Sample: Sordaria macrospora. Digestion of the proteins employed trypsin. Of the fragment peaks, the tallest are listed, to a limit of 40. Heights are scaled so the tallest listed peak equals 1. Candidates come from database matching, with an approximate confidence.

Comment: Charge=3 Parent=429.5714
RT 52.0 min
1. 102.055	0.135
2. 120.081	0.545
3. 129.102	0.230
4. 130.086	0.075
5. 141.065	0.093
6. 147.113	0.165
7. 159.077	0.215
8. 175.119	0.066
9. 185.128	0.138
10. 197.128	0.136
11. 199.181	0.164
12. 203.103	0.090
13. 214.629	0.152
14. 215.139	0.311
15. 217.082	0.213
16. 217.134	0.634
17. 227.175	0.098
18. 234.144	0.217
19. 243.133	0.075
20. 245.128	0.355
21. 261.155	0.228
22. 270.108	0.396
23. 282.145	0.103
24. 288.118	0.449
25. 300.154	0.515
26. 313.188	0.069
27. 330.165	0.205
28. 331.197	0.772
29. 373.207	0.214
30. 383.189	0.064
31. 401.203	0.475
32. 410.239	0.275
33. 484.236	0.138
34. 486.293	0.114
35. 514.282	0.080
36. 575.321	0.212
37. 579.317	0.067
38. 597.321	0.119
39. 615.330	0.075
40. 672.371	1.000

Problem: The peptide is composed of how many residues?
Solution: Peptide length = 12 residues.

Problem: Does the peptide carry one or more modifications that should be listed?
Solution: The answer is no.

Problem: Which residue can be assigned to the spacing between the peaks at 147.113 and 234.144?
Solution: Spacing 87.031 -> serine (S), residue mass 87.032.

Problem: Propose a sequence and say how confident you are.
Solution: ASEILTPFPPSK, 99%

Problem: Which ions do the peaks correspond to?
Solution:
m/z 102.055: Imm-E
m/z 120.081: Imm-F
m/z 129.102: y1-H2O
m/z 130.086: y1-NH3
m/z 141.065: b2-H2O
m/z 147.113: y1
m/z 159.077: b2
m/z 197.128: int(LT-H2O)
m/z 199.181: int(IL-CO)
m/z 214.629: y4++
m/z 215.139: int(LT)
m/z 217.082: int(SE)
m/z 217.134: int(PF-CO)
m/z 227.175: int(IL)
m/z 234.144: y2
m/z 243.133: int(EI)
m/z 245.128: int(PF)
m/z 270.108: b3-H2O
m/z 282.145: int(PPS)
m/z 288.118: b3
m/z 313.188: y3-H2O
m/z 330.165: int(SEI)
m/z 331.197: y3
m/z 373.207: a4
m/z 383.189: b4-H2O
m/z 401.203: b4
m/z 410.239: y4-H2O
m/z 486.293: a5
m/z 514.282: b5
m/z 575.321: y5
m/z 597.321: b6-H2O
m/z 615.330: b6
m/z 672.371: y6

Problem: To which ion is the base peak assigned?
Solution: The ion y6 gives the peak at m/z 672.371; it corresponds to the last 6 residues (PFPPSK), charge 1+.

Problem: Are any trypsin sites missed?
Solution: Zero.

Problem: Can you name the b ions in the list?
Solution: b2, b3, b4, b5 and b6.

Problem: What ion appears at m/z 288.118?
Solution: m/z 288.118 represents b3, namely the first 3 residues (ASE), charge 1+.